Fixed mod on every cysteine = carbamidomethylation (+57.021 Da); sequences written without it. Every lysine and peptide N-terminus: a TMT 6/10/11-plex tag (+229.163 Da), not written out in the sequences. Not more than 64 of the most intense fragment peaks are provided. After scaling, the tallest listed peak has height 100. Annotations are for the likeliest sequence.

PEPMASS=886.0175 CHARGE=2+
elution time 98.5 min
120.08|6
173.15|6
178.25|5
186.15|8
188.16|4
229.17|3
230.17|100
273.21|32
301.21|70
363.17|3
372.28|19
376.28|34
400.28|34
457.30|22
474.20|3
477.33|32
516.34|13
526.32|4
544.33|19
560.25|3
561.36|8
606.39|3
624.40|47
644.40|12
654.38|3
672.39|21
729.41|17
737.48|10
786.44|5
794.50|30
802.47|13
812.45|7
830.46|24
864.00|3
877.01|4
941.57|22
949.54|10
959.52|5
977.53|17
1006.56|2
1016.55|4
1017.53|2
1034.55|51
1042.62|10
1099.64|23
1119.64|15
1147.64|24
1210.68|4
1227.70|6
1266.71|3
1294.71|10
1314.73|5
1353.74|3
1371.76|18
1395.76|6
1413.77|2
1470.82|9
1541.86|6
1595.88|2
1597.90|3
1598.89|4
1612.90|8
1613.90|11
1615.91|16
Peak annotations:
376.28  y1
477.33  y2
624.40  y3
737.48  y4
794.50  y5
941.57  y6
1042.62  y7
1099.64  y8
1227.70  y9
1314.73  y10
1371.76  y11
1470.82  y12
301.21  b1
400.28  b2
457.30  b3
544.33  b4
672.39  b5
729.41  b6
830.46  b7
977.53  b8
1034.55  b9
1147.64  b10
1294.71  b11
1395.76  b12
606.39  y3-H2O
1210.68  y9-NH3
1353.74  y11-H2O
526.32  b4-H2O
654.38  b5-H2O
812.45  b7-H2O
959.52  b8-H2O
1016.55  b9-H2O
1017.53  b9-NH3
273.21  a1
372.28  a2
516.34  a4
644.40  a5
802.47  a7
949.54  a8
1006.56  a9
1119.64  a10
1266.71  a11
877.01  precursor-H2O 2+
363.17  int(GTFG)
120.08  immonium F
230.17  whole tag
Candidate: AVGSQGTFGIFTK 99%
PTMs: only the fixed ones
Error: +6.9 ppm
Share of listed intensity explained: 89%
Bonds covered: 12 of 12
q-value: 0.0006
Organism: Desulfitobacterium hafniense
Measured neutral mass: 1770.020 Da
Termini: one end was not made by the enzyme
Stretches of unproven order: none

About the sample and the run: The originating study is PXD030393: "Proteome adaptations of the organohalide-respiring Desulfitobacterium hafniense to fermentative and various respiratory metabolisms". Biological source: Desulfitobacterium hafniense DCB-2. Sample details: strain: DCB-2; material: cells; extract: OFF-Gel peptide fraction; fraction: 12. Proteolysis: trypsin. Precursors were fragmented using HCD; instrument: Orbitrap Fusion Lumos.